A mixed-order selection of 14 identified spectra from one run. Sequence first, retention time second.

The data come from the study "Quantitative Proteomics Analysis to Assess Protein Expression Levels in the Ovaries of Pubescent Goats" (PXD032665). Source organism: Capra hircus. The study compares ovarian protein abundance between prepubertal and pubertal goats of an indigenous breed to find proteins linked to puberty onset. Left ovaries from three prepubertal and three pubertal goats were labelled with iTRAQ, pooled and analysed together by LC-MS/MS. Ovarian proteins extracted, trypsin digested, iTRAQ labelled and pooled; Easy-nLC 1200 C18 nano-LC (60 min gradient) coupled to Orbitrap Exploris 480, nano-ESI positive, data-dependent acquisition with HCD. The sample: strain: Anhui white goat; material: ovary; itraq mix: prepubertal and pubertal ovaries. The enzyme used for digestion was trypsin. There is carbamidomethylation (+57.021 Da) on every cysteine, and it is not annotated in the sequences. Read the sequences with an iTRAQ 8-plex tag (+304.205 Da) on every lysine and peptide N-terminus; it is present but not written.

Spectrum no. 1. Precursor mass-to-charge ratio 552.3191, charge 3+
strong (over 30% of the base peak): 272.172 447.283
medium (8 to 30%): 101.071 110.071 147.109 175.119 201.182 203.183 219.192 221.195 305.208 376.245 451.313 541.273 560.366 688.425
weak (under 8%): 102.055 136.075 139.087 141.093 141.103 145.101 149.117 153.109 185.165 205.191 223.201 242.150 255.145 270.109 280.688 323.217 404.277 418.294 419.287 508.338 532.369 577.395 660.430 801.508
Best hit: AALQLVVDPGDPR
Conf.: 0.99
Could also be: nothing close
What each peak is: 175.119 is y1+, 272.172 is y2+, 541.273 is y5+, 376.245 is b1+, 447.283 is b2+, 560.366 is b3+, 688.425 is b4+, 801.508 is b5+, 255.145 is y2-NH3+, 419.287 is a2+, 532.369 is a3+, 660.430 is a4+, 242.150 is int(LQ), 101.071 is imm. Q, 305.208 is whole tag
Elution time: 46.6 minutes

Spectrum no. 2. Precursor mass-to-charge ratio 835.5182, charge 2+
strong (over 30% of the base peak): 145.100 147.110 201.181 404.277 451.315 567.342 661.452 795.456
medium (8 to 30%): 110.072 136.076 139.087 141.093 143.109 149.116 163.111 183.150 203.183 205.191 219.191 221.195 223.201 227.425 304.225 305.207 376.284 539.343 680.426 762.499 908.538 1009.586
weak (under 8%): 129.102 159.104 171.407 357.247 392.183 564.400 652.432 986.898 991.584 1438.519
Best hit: VYLDLTPIK
Conf.: 0.99
Could also be: nothing close
What each peak is: 451.315 is y1+, 564.400 is y2+, 661.452 is y3+, 762.499 is y4+, 404.277 is b1+, 567.342 is b2+, 680.426 is b3+, 795.456 is b4+, 908.538 is b5+, 1009.586 is b6+, 376.284 is a1+, 539.343 is a2+, 652.432 is a3+, 392.183 is int(YLD), 136.076 is imm. Y
Elution time: 50.0 minutes

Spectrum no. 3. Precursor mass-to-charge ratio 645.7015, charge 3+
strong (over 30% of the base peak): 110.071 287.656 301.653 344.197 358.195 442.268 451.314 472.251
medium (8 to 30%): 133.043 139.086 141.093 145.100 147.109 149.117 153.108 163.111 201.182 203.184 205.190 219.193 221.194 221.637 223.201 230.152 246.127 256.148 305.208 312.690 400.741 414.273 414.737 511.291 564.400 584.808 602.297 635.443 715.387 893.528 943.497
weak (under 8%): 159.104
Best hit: HCILDVSGNAIK
Conf.: 0.99
Could also be: nothing close
What each peak is: 451.314 is y1+, 564.400 is y2+, 635.443 is y3+, 893.528 is y6+, 442.268 is b1+, 221.637 is b1++, 602.297 is b2+, 301.653 is b2++, 715.387 is b3+, 358.195 is b3++, 414.737 is b4++, 943.497 is b5+, 472.251 is b5++, 584.808 is b8-H2O++, 414.273 is a1+, 110.071 is imm. H, 133.043 is imm. C(cam)
Elution time: 36.7 minutes

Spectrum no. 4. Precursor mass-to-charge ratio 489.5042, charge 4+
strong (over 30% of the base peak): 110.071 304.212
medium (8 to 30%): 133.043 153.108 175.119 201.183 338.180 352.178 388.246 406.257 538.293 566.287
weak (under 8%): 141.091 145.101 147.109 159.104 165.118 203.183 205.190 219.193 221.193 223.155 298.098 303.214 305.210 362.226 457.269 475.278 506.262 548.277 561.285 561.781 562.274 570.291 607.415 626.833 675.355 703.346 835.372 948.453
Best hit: TCHIQECDKR
Conf.: 0.99
Could also be: nothing close
What each peak is: 175.119 is y1+, 607.415 is y2+, 304.212 is y2++, 506.262 is y5++, 570.291 is y6++, 626.833 is y7++, 406.257 is b1+, 566.287 is b2+, 703.346 is b3+, 352.178 is b3++, 561.285 is y6-H2O++, 561.781 is y6-NH3++, 548.277 is b2-H2O+, 538.293 is a2+, 675.355 is a3+, 298.098 is int(CH), 110.071 is imm. H, 133.043 is imm. C(cam), 305.210 is whole tag
Elution time: 19.1 minutes

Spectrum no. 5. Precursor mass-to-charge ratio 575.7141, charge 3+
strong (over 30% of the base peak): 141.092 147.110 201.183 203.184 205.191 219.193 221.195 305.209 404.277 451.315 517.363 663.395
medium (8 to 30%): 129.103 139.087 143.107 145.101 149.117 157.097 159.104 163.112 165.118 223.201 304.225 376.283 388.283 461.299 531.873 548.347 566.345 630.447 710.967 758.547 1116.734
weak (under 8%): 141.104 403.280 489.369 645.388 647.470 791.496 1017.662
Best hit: VILKPDK
Conf.: 0.99
Could also be: nothing close
What each peak is: 451.315 is y1+, 566.345 is y2+, 663.395 is y3+, 548.347 is y4++, 404.277 is b1+, 517.363 is b2+, 630.447 is b3+, 531.873 is b4++, 645.388 is y3-H2O+, 376.283 is a1+, 489.369 is a2+, 305.209 is whole tag
Elution time: 32.5 minutes

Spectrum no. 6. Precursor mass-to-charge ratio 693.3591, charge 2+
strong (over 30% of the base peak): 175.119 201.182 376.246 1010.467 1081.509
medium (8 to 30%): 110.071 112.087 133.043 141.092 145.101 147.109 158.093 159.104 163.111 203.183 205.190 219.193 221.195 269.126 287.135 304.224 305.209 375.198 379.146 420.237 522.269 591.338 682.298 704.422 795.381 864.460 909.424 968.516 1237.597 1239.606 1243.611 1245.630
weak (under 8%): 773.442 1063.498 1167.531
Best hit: ATNLCFAER
Conf.: 0.99
Could also be: nothing close
What each peak is: 175.119 is y1+, 375.198 is y3+, 522.269 is y4+, 682.298 is y5+, 795.381 is y6+, 909.424 is y7+, 1010.467 is y8+, 376.246 is b1+, 591.338 is b3+, 704.422 is b4+, 864.460 is b5+, 158.093 is y1-NH3+, 287.135 is y2-NH3+, 379.146 is int(CFA), 112.087 is imm. R-NH3, 133.043 is imm. C(cam)
Elution time: 34.3 minutes

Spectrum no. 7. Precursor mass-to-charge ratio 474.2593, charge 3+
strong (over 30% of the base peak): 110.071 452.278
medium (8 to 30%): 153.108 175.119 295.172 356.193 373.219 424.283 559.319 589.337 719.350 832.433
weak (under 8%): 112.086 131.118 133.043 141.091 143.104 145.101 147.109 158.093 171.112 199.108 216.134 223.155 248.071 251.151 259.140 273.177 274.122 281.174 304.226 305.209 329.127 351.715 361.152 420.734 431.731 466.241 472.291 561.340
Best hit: FHLCSVPTR
Conf.: 0.99
Could also be: nothing close
What each peak is: 175.119 is y1+, 373.219 is y3+, 472.291 is y4+, 559.319 is y5+, 719.350 is y6+, 832.433 is y7+, 452.278 is b1+, 589.337 is b2+, 295.172 is b2++, 351.715 is b3++, 431.731 is b4++, 158.093 is y1-NH3+, 259.140 is y2-NH3+, 356.193 is y3-NH3+, 466.241 is b5-H2O++, 424.283 is a1+, 561.340 is a2+, 171.112 is int(PT-CO), 199.108 is int(PT), 223.155 is int(HL-CO), 248.071 is int(CS), 251.151 is int(HL), 274.122 is int(LC), 361.152 is int(LCS), 110.071 is imm. H, 112.086 is imm. R-NH3, 133.043 is imm. C(cam)
Elution time: 33.9 minutes

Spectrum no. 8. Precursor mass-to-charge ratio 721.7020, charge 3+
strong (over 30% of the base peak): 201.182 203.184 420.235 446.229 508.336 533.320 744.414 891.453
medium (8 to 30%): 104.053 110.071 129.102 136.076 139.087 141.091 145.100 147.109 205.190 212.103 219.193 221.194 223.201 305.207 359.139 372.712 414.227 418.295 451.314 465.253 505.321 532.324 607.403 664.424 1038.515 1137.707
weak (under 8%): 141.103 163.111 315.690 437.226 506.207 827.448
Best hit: DIPNM(+15.99)FMDSAGGVGK
Conf.: 0.99
Could also be: nothing close
What each peak is: 451.314 is y1+, 508.336 is y2+, 607.403 is y3+, 664.424 is y4+, 420.235 is b1+, 533.320 is b2+, 744.414 is b4+, 891.453 is b5+, 1038.515 is b6+, 827.448 is b5-CH4SO+, 505.321 is a2+, 212.103 is int(PN), 104.053 is imm. M, 305.207 is whole tag
Elution time: 43.1 minutes

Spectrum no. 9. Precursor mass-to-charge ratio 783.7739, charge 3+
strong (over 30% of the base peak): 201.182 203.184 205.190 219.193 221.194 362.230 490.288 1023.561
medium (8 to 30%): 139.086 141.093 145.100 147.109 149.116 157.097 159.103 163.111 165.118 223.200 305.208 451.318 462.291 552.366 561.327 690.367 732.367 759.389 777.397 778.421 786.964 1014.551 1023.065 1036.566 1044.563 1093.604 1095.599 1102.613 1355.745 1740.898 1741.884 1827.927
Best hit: GQAESPLGIRPQQMTK
Conf.: 0.99
Could also be: nothing close
What each peak is: 451.318 is y1+, 552.366 is y2+, 1036.566 is y6+, 786.964 is y11++, 362.230 is b1+, 490.288 is b2+, 561.327 is b3+, 690.367 is b4+, 777.397 is b5+, 1044.563 is b8+, 759.389 is b5-H2O+, 462.291 is a2+, 305.208 is whole tag
Elution time: 35.4 minutes

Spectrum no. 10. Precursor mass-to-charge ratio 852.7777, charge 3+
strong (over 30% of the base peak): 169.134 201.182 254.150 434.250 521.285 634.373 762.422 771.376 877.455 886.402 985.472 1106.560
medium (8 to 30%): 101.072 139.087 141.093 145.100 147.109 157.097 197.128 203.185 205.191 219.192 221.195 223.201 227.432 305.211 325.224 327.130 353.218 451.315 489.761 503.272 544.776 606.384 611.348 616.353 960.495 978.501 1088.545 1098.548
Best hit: ESLQDTQPVGVLVDCCK
Conf.: 0.99
Could also be: nothing close
What each peak is: 451.315 is y1+, 611.348 is y2+, 771.376 is y3+, 886.402 is y4+, 985.472 is y5+, 1098.548 is y6+, 434.250 is b1+, 521.285 is b2+, 634.373 is b3+, 762.422 is b4+, 877.455 is b5+, 978.501 is b6+, 1106.560 is b7+, 503.272 is b2-H2O+, 616.353 is b3-H2O+, 960.495 is b6-H2O+, 1088.545 is b7-H2O+, 157.097 is int(VG), 169.134 is int(PV-CO), 197.128 is int(PV), 254.150 is int(PVG), 353.218 is int(PVGV), 101.072 is imm. Q, 305.211 is whole tag
Elution time: 43.2 minutes

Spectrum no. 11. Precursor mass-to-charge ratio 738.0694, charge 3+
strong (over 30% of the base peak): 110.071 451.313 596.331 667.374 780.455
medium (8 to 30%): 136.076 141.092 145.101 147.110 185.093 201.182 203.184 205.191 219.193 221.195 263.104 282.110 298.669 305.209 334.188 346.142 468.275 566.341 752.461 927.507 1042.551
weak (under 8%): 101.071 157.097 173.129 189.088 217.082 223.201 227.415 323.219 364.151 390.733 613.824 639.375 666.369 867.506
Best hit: YQAIFDTTTSLTDK
Conf.: 0.99
Could also be: nothing close
What each peak is: 451.313 is y1+, 566.341 is y2+, 867.506 is y5+, 468.275 is b1+, 596.331 is b2+, 667.374 is b3+, 780.455 is b4+, 927.507 is b5+, 1042.551 is b6+, 639.375 is a3+, 752.461 is a4+, 189.088 is int(TS), 217.082 is int(DT), 263.104 is int(FD), 364.151 is int(FDT), 101.071 is imm. Q, 136.076 is imm. Y
Elution time: 52.4 minutes

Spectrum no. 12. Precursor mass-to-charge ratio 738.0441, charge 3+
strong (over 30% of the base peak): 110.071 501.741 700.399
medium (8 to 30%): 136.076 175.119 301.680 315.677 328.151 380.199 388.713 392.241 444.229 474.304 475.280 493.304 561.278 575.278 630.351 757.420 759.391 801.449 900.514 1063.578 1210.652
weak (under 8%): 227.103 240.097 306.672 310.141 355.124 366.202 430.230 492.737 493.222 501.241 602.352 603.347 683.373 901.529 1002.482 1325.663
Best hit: STHEQDFYVTPETVVR
Conf.: 0.99
Could also be: nothing close
What each peak is: 175.119 is y1+, 474.304 is y4+, 603.347 is y5+, 700.399 is y6+, 801.449 is y7+, 900.514 is y8+, 1063.578 is y9+, 1210.652 is y10+, 1325.663 is y11+, 392.241 is b1+, 630.351 is b3+, 315.677 is b3++, 759.391 is b4+, 380.199 is b4++, 444.229 is b5++, 1002.482 is b6+, 501.741 is b6++, 575.278 is b7++, 683.373 is y6-NH3+, 475.280 is b2-H2O+, 306.672 is b3-H2O++, 492.737 is b6-H2O++, 493.222 is b6-NH3++, 602.352 is a3+, 227.103 is int(PE), 310.141 is int(TPE-H2O), 328.151 is int(TPE), 110.071 is imm. H, 136.076 is imm. Y
Elution time: 38.4 minutes

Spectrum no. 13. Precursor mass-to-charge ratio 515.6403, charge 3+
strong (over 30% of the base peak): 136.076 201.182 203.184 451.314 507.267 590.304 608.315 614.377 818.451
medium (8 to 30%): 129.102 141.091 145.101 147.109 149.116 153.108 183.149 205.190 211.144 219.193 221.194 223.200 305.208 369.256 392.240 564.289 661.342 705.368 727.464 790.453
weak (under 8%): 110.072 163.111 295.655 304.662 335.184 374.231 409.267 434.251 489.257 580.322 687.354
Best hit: SDTPLIYK
Conf.: 0.99
Could also be: nothing close
What each peak is: 451.314 is y1+, 614.377 is y2+, 727.464 is y3+, 392.240 is b1+, 507.267 is b2+, 608.315 is b3+, 705.368 is b4+, 818.451 is b5+, 489.257 is b2-H2O+, 590.304 is b3-H2O+, 687.354 is b4-H2O+, 580.322 is a3+, 790.453 is a5+, 183.149 is int(PL-CO), 211.144 is int(PL), 136.076 is imm. Y, 305.208 is whole tag
Elution time: 36.9 minutes

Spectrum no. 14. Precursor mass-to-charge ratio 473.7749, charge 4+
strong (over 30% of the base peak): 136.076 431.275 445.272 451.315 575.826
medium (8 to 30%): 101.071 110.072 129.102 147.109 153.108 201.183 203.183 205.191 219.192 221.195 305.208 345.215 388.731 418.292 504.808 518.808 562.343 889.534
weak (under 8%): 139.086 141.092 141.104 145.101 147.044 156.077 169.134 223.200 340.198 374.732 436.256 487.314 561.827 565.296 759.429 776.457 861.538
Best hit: LRDSLFNYQK
Conf.: 0.99
Could also be: nothing close
What each peak is: 451.315 is y1+, 418.292 is b1+, 345.215 is b3++, 776.457 is b4+, 388.731 is b4++, 889.534 is b5+, 445.272 is b5++, 518.808 is b6++, 575.826 is b7++, 562.343 is y2-NH3+, 759.429 is b4-NH3+, 861.538 is a5+, 101.071 is imm. Q, 136.076 is imm. Y
Elution time: 39.7 minutes